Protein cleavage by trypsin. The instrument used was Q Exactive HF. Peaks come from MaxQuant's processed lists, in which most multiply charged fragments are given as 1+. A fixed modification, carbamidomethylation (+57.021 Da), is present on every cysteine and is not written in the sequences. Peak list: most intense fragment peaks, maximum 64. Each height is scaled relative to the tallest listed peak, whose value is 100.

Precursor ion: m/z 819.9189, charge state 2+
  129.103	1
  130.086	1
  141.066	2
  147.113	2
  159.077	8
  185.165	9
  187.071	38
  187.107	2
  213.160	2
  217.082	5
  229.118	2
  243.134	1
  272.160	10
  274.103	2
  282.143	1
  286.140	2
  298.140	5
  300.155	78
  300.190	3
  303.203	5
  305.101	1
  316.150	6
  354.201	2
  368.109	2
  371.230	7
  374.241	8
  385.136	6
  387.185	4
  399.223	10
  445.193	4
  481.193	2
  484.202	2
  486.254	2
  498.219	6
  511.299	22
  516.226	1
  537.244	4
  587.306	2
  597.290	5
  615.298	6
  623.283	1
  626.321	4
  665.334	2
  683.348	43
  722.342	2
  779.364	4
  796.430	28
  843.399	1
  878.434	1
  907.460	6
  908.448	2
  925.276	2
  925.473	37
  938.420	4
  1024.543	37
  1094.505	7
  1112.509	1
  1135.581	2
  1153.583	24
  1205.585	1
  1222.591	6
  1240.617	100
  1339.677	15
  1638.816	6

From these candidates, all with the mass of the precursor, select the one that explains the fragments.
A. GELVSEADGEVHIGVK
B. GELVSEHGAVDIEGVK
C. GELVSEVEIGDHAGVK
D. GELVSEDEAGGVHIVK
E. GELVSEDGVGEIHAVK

Answer: C (GELVSEVEIGDHAGVK). The number of matched b and y ions is 11 for A, 12 for B, 17 for C, 10 for D and 10 for E.

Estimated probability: 99%
Assignments: y1-H2O 129.103 | y1-NH3 130.086 | y1 147.113 | a2 159.077 | internal LV-CO 185.165 | b2 187.071 | internal VS 187.107 | internal LV 213.160 | internal SE 217.082 | internal EV 229.118 | internal EL 243.134 | a3 272.160 | b3-H2O 282.143 | internal IGD 286.140 | internal VSE-H2O 298.140 | b3 300.155 | internal LVS 300.190 | y3 303.203 | internal VSE 316.150 | a4 371.230 | y4 374.241 | b4 399.223 | internal SEVE 445.193 | b5 486.254 | y5 511.299 | a6 587.306 | b6-H2O 597.290 | b6 615.298 | y6 626.321 | y7-H2O 665.334 | y7 683.348 | y8 796.430 | y9-H2O 907.460 | y9-NH3 908.448 | y9 925.473 | y10 1024.543 | y11-H2O 1135.581 | y11 1153.583 | y12 1240.617 | y13 1339.677